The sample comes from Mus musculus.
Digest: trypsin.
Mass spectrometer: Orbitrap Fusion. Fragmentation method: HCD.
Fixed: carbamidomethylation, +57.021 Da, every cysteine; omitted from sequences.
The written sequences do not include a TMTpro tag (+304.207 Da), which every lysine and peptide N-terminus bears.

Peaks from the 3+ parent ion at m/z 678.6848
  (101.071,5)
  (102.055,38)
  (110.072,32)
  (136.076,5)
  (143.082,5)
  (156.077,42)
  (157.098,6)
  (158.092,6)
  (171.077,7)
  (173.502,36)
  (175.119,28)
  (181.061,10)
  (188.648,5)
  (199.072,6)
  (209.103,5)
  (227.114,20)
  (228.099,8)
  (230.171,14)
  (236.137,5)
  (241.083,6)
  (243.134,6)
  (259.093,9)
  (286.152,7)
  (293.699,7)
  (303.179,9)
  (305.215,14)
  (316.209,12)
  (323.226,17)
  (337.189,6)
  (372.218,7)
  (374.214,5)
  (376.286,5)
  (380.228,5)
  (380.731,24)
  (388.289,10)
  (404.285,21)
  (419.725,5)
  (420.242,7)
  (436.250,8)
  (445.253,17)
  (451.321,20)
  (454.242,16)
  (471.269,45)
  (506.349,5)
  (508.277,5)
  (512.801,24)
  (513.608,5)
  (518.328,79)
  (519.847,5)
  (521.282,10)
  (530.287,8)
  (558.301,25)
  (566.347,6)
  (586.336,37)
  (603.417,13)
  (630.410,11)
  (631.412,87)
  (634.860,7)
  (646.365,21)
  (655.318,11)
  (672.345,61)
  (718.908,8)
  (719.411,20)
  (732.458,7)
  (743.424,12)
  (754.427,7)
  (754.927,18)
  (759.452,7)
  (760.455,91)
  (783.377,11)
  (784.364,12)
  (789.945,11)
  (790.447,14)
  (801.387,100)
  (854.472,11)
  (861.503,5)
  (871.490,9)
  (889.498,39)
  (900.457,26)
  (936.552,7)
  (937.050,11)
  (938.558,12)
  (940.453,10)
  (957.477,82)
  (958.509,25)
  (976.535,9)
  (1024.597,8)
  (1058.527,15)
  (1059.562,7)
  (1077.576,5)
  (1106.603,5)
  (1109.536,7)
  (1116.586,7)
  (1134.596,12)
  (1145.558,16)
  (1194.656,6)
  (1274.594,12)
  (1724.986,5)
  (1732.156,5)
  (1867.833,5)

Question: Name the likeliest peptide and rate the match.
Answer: VNLEESTGVENSPAGAR
P(correct): 0.99
Next best: none found

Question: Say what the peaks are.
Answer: immonium E (102.055), int. GV (157.098), y1-NH3 (158.092), y1 (175.119), y5++ (236.137), int. EE-H2O (241.083), int. LE (243.134), int. EE (259.093), y3-NH3 (286.152), y3 (303.179), whole tag (305.215), y4 (374.214), a1 (376.286), b1 (404.285), y5-NH3 (454.242), y5 (471.269), b2 (518.328), y6 (558.301), a3 (603.417), b3 (631.412), y7-NH3 (655.318), y7 (672.345), a4 (732.458), b4-NH3 (743.424), b4 (760.455), y8-H2O (783.377), y8-NH3 (784.364), y8 (801.387), a5 (861.503), b5-H2O (871.490), b5 (889.498), y9 (900.457), y10-NH3 (940.453), y10 (957.477), b6 (976.535), y11 (1058.527), b7-H2O (1059.562), b7 (1077.576), a8 (1106.603), b8-H2O (1116.586), b8 (1134.596), y12 (1145.558), y13 (1274.594)

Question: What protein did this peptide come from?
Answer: Sec1 family domain-containing protein 1 (Scfd1, Q8BRF7), residues 289 to 305.

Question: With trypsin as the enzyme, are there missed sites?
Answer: Missed cleavages: none.